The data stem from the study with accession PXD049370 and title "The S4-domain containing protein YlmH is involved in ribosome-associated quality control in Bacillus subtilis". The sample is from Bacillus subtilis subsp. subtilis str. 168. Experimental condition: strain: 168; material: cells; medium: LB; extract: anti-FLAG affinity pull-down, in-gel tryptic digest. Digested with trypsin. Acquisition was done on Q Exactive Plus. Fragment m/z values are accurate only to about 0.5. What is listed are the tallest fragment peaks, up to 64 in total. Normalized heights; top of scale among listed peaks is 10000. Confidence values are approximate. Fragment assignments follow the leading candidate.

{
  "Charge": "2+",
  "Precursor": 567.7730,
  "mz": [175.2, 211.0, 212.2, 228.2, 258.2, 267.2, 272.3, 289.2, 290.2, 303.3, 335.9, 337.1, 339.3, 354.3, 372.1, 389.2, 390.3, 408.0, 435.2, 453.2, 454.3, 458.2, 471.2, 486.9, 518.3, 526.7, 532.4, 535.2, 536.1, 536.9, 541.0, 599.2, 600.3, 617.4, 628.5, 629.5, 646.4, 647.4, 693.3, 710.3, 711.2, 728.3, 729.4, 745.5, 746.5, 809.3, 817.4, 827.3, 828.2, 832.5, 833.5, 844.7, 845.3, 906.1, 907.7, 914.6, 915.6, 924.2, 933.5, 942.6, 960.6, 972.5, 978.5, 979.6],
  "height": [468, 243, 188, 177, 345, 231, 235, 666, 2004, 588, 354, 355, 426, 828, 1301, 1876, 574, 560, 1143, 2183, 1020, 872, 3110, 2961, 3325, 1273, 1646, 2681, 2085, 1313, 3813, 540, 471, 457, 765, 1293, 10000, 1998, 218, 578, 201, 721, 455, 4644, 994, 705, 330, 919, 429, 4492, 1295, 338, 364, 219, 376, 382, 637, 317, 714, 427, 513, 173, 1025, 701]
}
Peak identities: 175.2 is y1 +R | 290.2 is y2 +N[Deamidated] | 389.2 is y3 +V | 518.3 is y4 +E | 646.4 is y5 +Q | 745.5 is y6 +V | 832.5 is y7 +S | 933.5 is y8 +T | 303.3 is b4 | 390.3 is b5 +S | 617.4 is b7 +VQ | 845.3 is b9 +EV | 272.3 is y2-18 | 915.6 is y8-18 | 972.5 is y9-18 | 486.9 is y9-18^2+ | 471.2 is b6-18 | 942.6 is b10-18 | 817.4 is a9 | 647.4 is y5 M+1 | 746.5 is y6 M+1 | 833.5 is y7 M+1
What it could be:
- GSGTSVQEVN[Deamidated]R - high, 99%
Modified residues: deamidation on N10 | Monoisotopic mass: 1133.5313 Da | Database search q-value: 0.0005 | Source protein: Signal recognition particle protein (ffh, P37105) | Organism: Bacillus subtilis | Order not shown by the fragments: G1-G3